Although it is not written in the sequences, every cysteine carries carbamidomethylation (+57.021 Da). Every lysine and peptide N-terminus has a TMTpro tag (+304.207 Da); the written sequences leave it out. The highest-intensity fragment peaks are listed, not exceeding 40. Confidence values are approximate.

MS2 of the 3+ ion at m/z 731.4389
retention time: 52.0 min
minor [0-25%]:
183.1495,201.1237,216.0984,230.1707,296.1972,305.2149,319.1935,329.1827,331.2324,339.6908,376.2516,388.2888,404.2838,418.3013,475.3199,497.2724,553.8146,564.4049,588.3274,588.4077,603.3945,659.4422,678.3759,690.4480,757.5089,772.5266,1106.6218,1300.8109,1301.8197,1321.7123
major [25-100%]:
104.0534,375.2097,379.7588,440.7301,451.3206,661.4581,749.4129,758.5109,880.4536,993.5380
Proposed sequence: ASTNAMLISAGLPPLK
How sure: 99%
Formula: C86[13C]14H172N20[15N]4O27S; Precursor mass error: +2.4 ppm; Backbone bonds with an ion: 11 of 15; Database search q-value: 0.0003; Protein: ATP-dependent RNA helicase DHX15 (DHX15, O43143); Protein positions: 63-78; Species: Homo sapiens; Residues whose order the peaks leave open: S2-N4, S9-G11
Peak identities: 758.5109 = y4; 880.4536 = b6; 749.4129 = b5; 379.7588 = y4 2+; 451.3206 = y1; 661.4581 = y3; 993.5380 = b7; 104.0534 = immonium M; 331.2324 = y3 2+; 564.4049 = y2; 678.3759 = b4; 1106.6218 = b8; 305.2149 = whole tag; 1321.7123 = b11; 376.2516 = b1; 216.0984 = internal TN; 329.1827 = internal ISAG; 201.1237 = internal IS

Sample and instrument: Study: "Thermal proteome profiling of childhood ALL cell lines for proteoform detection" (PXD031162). The material is from Homo sapiens. The sample: material: cells; health: childhood B cell precursor acute lymphoblastic leukemia; extract: soluble protein after heat treatment; fraction: 57. Cleaved with trypsin. For these measurements the instrument was Q Exactive HF and fragmentation was done by HCD.